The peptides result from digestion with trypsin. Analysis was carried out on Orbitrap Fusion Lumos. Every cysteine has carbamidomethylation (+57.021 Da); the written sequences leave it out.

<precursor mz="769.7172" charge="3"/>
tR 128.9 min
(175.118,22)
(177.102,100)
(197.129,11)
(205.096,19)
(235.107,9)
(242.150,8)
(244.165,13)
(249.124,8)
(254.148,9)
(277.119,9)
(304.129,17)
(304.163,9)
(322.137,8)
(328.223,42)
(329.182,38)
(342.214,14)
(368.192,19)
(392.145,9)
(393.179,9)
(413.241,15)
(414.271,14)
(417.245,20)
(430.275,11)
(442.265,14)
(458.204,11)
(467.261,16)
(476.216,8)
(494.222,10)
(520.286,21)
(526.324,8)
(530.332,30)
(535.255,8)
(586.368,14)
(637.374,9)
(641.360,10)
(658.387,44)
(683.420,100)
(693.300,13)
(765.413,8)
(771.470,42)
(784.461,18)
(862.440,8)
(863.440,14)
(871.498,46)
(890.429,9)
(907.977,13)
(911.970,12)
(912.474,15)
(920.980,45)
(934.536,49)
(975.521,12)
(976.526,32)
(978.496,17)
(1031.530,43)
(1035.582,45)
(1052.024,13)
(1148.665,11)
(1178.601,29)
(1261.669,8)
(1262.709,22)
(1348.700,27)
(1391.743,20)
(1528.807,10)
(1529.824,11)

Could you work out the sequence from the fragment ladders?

The neutral mass calculated from the precursor m/z 769.7172 and charge 3+ is 2306.130 Da.

The y-ion series, read from the C-terminus, with a start of 19.018 (water plus a proton):
y1 175.118: +156.100 = R
y2 304.163: +129.045 = E
y3 417.245: +113.082 = L/I
y4 530.332: +113.087 = L/I
y5 658.387: +128.055 = Q
y6 771.470: +113.083 = L/I
y7 934.536: +163.066 = Y
y8 1035.582: +101.046 = T
y9 1148.665: +113.083 = L/I
y10 1262.709: +114.044 = N
y11 1391.743: +129.034 = E
y12 1528.807: +137.064 = H
From: last y ion; to: whole peptide (MH+); difference: 778.33 = a stretch that the mass alone does not identify

That gives [778.33]HENLTYLQLLER; these steps do not settle the rest. L is written for L/I.

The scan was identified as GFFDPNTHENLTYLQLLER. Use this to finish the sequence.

778.33 Da is GFFDPNT, whose residues add up to 778.329.
Its calculated mass is 2306.133 Da, and the precursor gives 2306.130.

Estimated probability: 0.99
Fragment annotation:
mz,ion
177.10,a2
934.54,y7
1035.58,y8
920.98,y15++
658.39,y5
771.47,y6
329.18,int(NLT)
530.33,y4
1262.71,y10
175.12,y1
1391.74,y11
417.25,y3
205.10,b2
978.50,y16++
912.47,y15-NH3++
863.44,y14-H2O++
1052.02,y17++
911.97,y15-H2O++
1148.67,y9
1528.81,y12
641.36,y5-NH3
304.16,y2
242.15,int(LQ)
Likely also present: FEDAVINLDPFTR, 2+, precursor 768.89. Ions: b2 277.12, b3 392.15, y4 520.29, y7 862.44, y8 975.52